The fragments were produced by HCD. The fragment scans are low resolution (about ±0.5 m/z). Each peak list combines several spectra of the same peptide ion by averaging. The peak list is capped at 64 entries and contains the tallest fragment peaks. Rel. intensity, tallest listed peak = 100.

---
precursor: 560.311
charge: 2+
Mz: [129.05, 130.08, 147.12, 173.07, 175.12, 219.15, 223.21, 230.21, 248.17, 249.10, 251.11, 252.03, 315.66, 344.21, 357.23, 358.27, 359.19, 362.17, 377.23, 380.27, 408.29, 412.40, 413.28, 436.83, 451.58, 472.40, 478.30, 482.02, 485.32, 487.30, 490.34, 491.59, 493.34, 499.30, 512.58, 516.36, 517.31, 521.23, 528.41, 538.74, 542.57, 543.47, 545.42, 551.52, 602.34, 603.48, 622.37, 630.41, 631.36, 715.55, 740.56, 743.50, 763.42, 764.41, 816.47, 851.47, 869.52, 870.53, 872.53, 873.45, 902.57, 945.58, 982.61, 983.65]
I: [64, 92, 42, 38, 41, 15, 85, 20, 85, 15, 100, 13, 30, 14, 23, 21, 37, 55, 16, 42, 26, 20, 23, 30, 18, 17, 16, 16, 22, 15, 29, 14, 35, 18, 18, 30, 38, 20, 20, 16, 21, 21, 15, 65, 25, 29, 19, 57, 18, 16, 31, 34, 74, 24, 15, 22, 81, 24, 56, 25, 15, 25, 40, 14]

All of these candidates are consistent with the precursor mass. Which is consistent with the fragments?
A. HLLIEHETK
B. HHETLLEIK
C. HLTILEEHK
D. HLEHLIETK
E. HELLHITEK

The peptide is HLEHLIETK (D).

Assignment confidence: 99%
Fragment matches: y1 (147.12), a2 (223.21), y2-H2O (230.21), y2 (248.17), b2 (251.11), y3 (377.23), b3 (380.27), b7++ (436.83), y4 (490.34), b4-H2O (499.30), b4 (517.31), prec-H2O++ (551.52), y5 (603.48), b5 (630.41), b5 M+1 (631.36), y6 (740.56), b6 (743.50), y7 (869.52), y7 M+1 (870.53), b7 (872.53), b7 M+1 (873.45), a8 (945.58), y8 (982.61), y8 M+1 (983.65)